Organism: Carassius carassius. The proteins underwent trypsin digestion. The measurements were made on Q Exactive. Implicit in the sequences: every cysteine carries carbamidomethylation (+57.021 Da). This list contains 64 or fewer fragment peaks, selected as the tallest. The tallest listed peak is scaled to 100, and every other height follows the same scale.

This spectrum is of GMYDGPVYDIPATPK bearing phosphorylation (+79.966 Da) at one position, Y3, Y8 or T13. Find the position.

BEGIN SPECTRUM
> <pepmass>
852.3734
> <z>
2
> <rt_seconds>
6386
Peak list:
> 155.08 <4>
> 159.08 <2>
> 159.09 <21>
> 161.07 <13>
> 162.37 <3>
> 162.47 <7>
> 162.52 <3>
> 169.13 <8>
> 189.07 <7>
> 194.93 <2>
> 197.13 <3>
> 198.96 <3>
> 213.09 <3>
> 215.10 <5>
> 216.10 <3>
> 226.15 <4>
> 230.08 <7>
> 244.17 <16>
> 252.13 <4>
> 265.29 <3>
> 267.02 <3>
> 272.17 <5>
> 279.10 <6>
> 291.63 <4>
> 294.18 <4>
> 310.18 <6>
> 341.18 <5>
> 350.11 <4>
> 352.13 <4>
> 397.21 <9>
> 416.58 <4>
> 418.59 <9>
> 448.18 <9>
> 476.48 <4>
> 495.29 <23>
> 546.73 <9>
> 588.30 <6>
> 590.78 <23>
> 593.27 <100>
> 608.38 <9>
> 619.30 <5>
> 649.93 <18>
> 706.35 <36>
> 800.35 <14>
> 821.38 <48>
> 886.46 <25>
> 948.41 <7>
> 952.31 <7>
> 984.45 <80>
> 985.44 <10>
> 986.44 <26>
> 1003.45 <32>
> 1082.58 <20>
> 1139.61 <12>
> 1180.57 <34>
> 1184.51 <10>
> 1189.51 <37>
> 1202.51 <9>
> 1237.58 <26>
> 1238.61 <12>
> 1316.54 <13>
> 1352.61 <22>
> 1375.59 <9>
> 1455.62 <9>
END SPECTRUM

GMYDGPVYDIPAT[Phospho]PK, with T13 as the site. Placement on T13 fits y5 at 593.27, y6 at 706.35 and y7 at 821.38; placement on Y8 does not. The ion evidence from y5 at 593.27, y7 at 821.38 and y8 at 984.45 matches a modified T13 and not a modification on Y3.

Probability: 0.99
Ions assigned: 155.08 int GP | 161.07 a2 | 169.13 int PV-CO | 189.07 b2 | 197.13 int PV | 226.15 y2-H2O | 244.17 y2 | 279.10 int YD | 350.11 int PAT[Phospho] | 352.13 b3 | 397.21 int DIPA | 495.29 y5-H3PO4 | 588.30 int PVYDI | 590.78 y10 2+ | 593.27 y5 | 619.30 y11 2+ | 706.35 y6 | 821.38 y7 | 886.46 y8-H3PO4 | 984.45 y8 | 1082.58 y10-H3PO4 | 1139.61 y11-H3PO4 | 1180.57 y10 | 1237.58 y11 | 1352.61 y12